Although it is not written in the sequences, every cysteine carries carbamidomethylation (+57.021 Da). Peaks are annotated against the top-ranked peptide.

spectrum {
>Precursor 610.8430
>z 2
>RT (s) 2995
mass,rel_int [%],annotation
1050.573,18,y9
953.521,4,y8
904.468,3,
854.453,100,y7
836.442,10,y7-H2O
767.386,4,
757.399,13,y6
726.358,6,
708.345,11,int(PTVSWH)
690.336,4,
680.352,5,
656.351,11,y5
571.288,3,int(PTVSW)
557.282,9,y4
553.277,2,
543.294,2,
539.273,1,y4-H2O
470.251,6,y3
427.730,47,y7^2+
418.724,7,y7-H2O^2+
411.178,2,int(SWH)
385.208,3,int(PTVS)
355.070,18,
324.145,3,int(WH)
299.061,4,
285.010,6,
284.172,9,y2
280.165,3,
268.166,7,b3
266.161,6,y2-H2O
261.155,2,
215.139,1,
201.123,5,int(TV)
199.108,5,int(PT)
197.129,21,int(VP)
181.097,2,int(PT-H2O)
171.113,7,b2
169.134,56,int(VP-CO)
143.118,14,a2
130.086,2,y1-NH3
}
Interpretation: AVPVPTVSWHK (very strong)
Mods: none; Molecular formula: C58H89N15O14; Calculated mass: 1219.6713 Da; Mass error: +0.1 ppm; Explained intensity: 86%; From protein: Titin (Ttn, A2ASS6); Residues: 16201-16211; Precursor neutral mass: 1219.671 Da

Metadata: Organism of origin: Mus musculus. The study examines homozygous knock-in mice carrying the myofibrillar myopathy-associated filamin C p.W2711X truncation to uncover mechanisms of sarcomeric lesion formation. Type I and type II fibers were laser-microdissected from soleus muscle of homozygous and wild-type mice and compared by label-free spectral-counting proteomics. Sample conditions: material: soleus muscle fiber sarcoplasm, laser-microdissected; extract: tryptic digest. The proteins had been digested by trypsin. Instrument used: Q Exactive.